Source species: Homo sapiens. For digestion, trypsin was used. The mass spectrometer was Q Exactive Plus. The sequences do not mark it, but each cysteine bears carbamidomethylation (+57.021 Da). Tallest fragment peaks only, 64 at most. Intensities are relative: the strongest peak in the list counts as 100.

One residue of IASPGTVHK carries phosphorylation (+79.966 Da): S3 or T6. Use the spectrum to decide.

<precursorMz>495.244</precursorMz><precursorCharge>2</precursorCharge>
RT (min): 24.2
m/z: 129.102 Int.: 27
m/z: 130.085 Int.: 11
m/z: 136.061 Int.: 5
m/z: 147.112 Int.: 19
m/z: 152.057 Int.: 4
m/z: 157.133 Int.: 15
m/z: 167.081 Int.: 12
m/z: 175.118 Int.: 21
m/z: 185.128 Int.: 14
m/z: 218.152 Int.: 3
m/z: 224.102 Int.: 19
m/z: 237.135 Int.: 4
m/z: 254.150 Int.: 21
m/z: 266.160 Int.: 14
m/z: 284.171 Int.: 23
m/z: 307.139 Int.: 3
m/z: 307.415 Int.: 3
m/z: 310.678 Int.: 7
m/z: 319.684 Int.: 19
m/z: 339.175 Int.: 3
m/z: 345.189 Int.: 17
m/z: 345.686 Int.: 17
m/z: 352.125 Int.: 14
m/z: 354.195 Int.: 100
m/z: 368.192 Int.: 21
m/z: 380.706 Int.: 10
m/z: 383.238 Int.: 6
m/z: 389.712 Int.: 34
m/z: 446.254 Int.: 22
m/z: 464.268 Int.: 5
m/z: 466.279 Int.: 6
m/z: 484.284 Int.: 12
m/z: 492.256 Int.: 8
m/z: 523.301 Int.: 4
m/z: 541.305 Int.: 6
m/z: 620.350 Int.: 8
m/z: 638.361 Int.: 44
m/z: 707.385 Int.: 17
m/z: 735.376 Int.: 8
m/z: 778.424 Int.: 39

The position is S3, as in IAS[Phospho]PGTVHK. Checked against y6^2+ at 319.684, b3 at 352.125 and y6 at 638.361: S3 fits, no fit for T6.

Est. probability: 0.99
Fragment ions: y1-18 (129.102), y1-17 (130.085), y1 (147.112), a2 (157.133), b2 (185.128), internal VH (237.135), b3-98 (254.150), y2-18 (266.160), y2 (284.171), y6-18^2+ (310.678), y6^2+ (319.684), b3 (352.125), y7-98^2+ (354.195), y3 (383.238), y8-98^2+ (389.712), precursor-98^2+ (446.254), y4-18 (466.279), y4 (484.284), internal PGTVH (492.256), y5-18 (523.301), y5 (541.305), y6-18 (620.350), y6 (638.361), y7-98 (707.385), y8-98 (778.424)